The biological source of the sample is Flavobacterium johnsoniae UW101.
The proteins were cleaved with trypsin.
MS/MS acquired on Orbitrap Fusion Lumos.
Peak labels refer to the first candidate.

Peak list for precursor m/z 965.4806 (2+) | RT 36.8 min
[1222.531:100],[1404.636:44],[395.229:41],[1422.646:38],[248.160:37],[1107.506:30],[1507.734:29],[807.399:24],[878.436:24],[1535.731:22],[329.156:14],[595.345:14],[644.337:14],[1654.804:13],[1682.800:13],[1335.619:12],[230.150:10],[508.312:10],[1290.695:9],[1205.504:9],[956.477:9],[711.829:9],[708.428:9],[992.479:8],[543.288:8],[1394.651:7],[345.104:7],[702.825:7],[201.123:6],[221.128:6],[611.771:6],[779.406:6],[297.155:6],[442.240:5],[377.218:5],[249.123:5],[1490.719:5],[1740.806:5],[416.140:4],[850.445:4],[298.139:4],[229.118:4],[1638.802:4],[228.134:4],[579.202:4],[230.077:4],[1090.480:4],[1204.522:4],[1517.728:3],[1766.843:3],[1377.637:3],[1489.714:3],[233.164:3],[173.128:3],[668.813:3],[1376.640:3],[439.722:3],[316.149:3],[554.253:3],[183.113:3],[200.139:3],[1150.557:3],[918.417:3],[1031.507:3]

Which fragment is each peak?
248.160 is y2; 395.229 is y3; 508.312 is y4; 595.345 is y5; 708.428 is y6; 329.156 is b3; 442.240 is b4; 543.288 is b5; 644.337 is b6; 807.399 is b7; 878.436 is b8; 439.722 is b8 2+; 992.479 is b9; 1107.506 is b10; 554.253 is b10 2+; 1222.531 is b11; 611.771 is b11 2+; 1335.619 is b12; 1422.646 is b13; 711.829 is b13 2+; 1535.731 is b14; 1682.800 is b15; 230.150 is y2-H2O; 377.218 is y3-H2O; 1090.480 is b10-NH3; 1204.522 is b11-H2O; 1205.504 is b11-NH3; 1404.636 is b13-H2O; 702.825 is b13-H2O 2+; 1517.728 is b14-H2O; 779.406 is a7; 850.445 is a8; 1394.651 is a13; 1507.734 is a14; 1654.804 is a15; 956.477 is precursor-H2O 2+; 173.128 is IS-CO internal; 183.113 is IS-H2O internal; 201.123 is IS internal; 221.128 is FT-CO internal; 229.118 is DL internal; 230.077 is ND internal; 249.123 is FT internal; 298.139 is DIS-H2O internal; 316.149 is DIS internal; 345.104 is NDD internal; 416.140 is ANDD internal

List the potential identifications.
RGDLTTYANDDISIFTK
Certainty: secure
Close rivals: none